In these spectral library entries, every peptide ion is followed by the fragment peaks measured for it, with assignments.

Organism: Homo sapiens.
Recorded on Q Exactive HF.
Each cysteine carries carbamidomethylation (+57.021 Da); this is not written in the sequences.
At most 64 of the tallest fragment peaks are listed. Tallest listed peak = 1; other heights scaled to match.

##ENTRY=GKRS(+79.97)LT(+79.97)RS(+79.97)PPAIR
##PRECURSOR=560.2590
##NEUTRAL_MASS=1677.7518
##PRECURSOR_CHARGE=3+
ProductMz	Relative	assignment
102.055	0.11
110.072	0.22
112.051	0.05
112.087	0.14	immonium R-NH3
115.087	0.07
120.081	0.06
127.087	0.19
129.102	0.74
130.086	0.06
136.062	0.06
136.076	0.10
139.087	0.06
147.113	0.10
155.082	0.14
158.093	0.09	y1-NH3
167.082	0.07
175.119	0.56	y1
226.155	0.06
272.172	0.07
277.177	0.08	y5(2+)
288.203	0.07	y2
391.243	0.07
408.235	0.07
411.242	0.05	b4-H3PO4
416.749	0.55
425.754	0.27
450.936	0.09
452.604	0.07
456.288	0.06
456.608	0.10
456.939	0.11
458.944	0.07
462.281	0.74
462.614	0.75
465.736	0.37
468.285	0.97
474.288	0.14
483.591	0.08
485.265	0.09
488.936	0.10
489.270	0.16
489.598	0.05
494.940	1.00
500.944	0.47
510.732	0.08
510.783	0.36
519.510	0.05
519.788	0.13
526.254	0.07
527.598	0.35	p-H3PO4(3+)
533.939	0.06
553.346	1.00	y5
604.278	0.07
605.802	0.08
615.364	0.05
622.368	0.09	y6-H3PO4
679.825	0.07
680.378	0.05
687.835	0.06
688.337	0.08
786.380	0.05
850.404	0.06
868.415	0.12
966.391	0.06
$$$$
Estimated confidence: confident

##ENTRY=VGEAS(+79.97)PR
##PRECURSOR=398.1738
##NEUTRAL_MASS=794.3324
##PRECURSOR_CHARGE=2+
ProductMz	Relative	assignment
100.875	0.05
110.072	1.00
112.087	0.11	immonium R-NH3
113.071	0.05
120.624	0.04
127.087	0.05
129.102	0.36	a2
139.087	0.04	b2-H2O
147.113	0.05
158.093	0.05	y1-NH3
159.113	0.16
175.119	0.40	y1
183.055	0.06
187.108	0.11
191.608	0.05
207.124	0.04
217.215	0.05
224.102	0.05
225.747	0.04
233.264	0.04
235.119	0.30
269.123	0.05
272.171	0.13	y2
274.643	0.04
286.130	0.14	b3
291.059	0.04
294.384	0.04
299.649	0.04	y6-H3PO4(2+)
304.140	0.07
316.387	0.04
321.168	0.05
325.644	0.07
326.845	0.14
327.178	0.06
329.193	0.10
332.849	0.61
333.184	0.21
333.519	0.05
338.853	0.08
339.659	0.08
340.157	0.12
340.649	0.29
343.172	0.21
348.664	0.14
349.164	0.35
349.206	0.05
356.198	0.06
358.214	0.05
366.214	0.05
376.161	0.12
378.699	0.04
379.828	0.05
394.184	0.04
412.193	0.11
426.245	0.05
440.190	0.06
462.210	0.07
491.204	0.04
501.297	0.05
511.261	0.13
559.262	0.33
577.273	0.07
580.284	0.07
598.294	0.32	y6-H3PO4
$$$$
Estimated confidence: probable

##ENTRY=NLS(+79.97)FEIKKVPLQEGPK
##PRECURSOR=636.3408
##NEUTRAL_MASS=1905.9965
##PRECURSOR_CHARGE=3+
ProductMz	Relative	assignment
101.071	0.04	immonium Q
110.072	0.06
112.087	0.04
115.087	0.05
120.081	0.17	immonium F
128.128	0.04
129.102	0.45	y1-H2O
130.087	0.04	y1-NH3
136.076	0.06
141.103	0.05
147.113	0.04	y1
155.081	0.04	int(GP)
155.118	0.04
175.119	0.08
183.113	0.04
183.149	0.09	int(PL-CO)
200.139	0.36	a2
211.108	0.10	b2-NH3
211.144	0.06	int(PL)
215.139	0.03
228.134	0.09	b2
242.185	0.06	int(IK)
252.990	0.04
277.118	0.05	int(FE)
283.111	0.05
297.156	0.12	b3-H3PO4
301.187	0.11	y3
346.140	0.07
384.716	0.26	y7(2+)
430.231	0.05	y4
471.773	0.09	b8-H3PO4(2+)
507.311	0.04
523.906	0.04
537.307	0.04
558.289	0.09	y5
569.329	0.10
574.614	0.04
587.318	0.17
587.828	0.15
603.679	0.04	p-H3PO4(3+)
618.889	0.05	y11(2+)
628.754	0.04
671.372	0.12	y6
686.352	0.05	b6-H3PO4
747.453	0.06
750.416	0.05	y7-H2O
750.933	0.04
757.943	0.07
768.426	1.00	y7
769.978	0.04
783.440	0.09	b14-H3PO4(2+)
791.453	0.14	y14-H3PO4(2+)
791.955	0.20	y14-H3PO4(2+) 13C
848.501	0.05
852.986	0.09
853.487	0.11
867.494	0.23	y8
913.454	0.05
936.449	0.04
937.556	0.05
995.587	0.11	y9
1123.677	0.06	y10
1633.706	0.05
1815.920	0.05
$$$$
Estimated confidence: confident